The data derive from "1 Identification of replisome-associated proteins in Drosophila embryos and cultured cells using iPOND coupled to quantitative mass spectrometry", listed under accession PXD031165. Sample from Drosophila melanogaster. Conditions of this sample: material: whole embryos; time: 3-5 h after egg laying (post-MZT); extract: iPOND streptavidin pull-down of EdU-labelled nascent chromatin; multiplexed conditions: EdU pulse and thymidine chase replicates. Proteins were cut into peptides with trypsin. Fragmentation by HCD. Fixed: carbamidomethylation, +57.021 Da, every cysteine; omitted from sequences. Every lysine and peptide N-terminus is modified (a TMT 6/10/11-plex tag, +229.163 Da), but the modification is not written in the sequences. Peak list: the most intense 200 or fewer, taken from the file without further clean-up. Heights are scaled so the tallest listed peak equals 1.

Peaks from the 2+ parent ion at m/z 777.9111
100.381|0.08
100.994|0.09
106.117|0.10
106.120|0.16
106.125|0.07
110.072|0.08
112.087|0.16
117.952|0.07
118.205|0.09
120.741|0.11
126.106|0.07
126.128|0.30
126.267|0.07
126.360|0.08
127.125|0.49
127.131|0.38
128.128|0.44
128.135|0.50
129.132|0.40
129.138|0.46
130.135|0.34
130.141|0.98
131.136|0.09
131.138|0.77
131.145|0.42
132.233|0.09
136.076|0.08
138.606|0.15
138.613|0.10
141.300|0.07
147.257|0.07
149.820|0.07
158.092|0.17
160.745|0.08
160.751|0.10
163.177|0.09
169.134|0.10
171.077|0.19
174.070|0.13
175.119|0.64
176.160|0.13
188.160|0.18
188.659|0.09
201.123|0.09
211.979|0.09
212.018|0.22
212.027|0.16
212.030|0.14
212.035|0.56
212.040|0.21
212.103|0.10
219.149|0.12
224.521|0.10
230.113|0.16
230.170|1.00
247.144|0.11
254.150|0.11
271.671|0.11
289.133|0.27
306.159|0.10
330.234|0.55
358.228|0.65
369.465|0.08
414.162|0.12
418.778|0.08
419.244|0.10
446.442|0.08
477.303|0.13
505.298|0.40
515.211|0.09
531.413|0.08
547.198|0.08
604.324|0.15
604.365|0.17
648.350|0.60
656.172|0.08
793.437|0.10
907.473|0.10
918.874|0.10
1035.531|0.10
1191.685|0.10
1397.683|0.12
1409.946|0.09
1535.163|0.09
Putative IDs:
1) QFVTSDAGTIMR, probability 0.99
Intensity explained: 64%
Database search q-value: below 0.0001
Protein match: T-complex protein 1 subunit theta (CCT8, Q7K3J0)
Organism: Drosophila melanogaster
Residues the ladder does not order: T4-D6, A7-G8
Ion assignments: y1 175.12, y2 306.16, y3 419.24, y6 648.35, b1 358.23, b2 505.30, b3 604.37, b6 907.47, b8 1035.53, y1-17 158.09, y2-17 289.13, a1 330.23, a2 477.30, int. AGT-18 212.10, int. AGT 230.11, R-17 immonium 112.09, whole tag 230.17, reporter 126.13, reporter 127.13, reporter 127.13, reporter 128.13, reporter 128.14, reporter 129.13, reporter 129.14, reporter 130.14, reporter 130.14, reporter 131.14, reporter 131.14, reporter 131.15